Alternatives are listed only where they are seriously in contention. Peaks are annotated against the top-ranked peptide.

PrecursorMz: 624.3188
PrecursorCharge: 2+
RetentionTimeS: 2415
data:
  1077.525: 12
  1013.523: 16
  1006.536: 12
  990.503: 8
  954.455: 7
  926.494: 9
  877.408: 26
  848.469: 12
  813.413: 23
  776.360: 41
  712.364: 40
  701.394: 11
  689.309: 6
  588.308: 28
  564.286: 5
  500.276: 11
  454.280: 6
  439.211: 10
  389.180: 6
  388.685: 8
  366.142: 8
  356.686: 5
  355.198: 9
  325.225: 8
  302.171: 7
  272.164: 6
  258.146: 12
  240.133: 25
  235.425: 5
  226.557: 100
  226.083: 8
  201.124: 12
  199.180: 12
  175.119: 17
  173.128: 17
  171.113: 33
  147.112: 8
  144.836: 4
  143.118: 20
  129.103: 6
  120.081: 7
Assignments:
- 175.12: y1 +R
- 564.29: y4 +M(ox)LE
- 776.36: y6 +PD
- 388.69: y6(2+)
- 877.41: y7 +T
- 439.21: y7(2+)
- 990.50: y8 +I
- 1077.53: y9 +S
- 171.11: b2 +VA
- 258.15: b3 +S
- 712.36: y6-CH4SO
- 356.69: y6-CH4SO(2+)
- 813.41: y7-CH4SO
- 926.49: y8-CH4SO
- 1013.52: y9-CH4SO
- 240.13: b3-H2O
- 143.12: a2
- 302.17: int(SIT)
Likeliest peptide: VASITPDM(ox)LER (99%)
Elemental formula: C52H90N14O19S | Theoretical neutral mass: 1246.6227 Da | Observed mass: 1246.623 Da | Order not fixed by the main ion series: V1-A2, P6-D7, M8-E10

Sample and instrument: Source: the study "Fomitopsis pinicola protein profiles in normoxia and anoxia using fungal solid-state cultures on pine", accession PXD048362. The sample comes from Fomitopsis pinicola. Protein cleavage by trypsin. These spectra were measured on Orbitrap Exploris 480.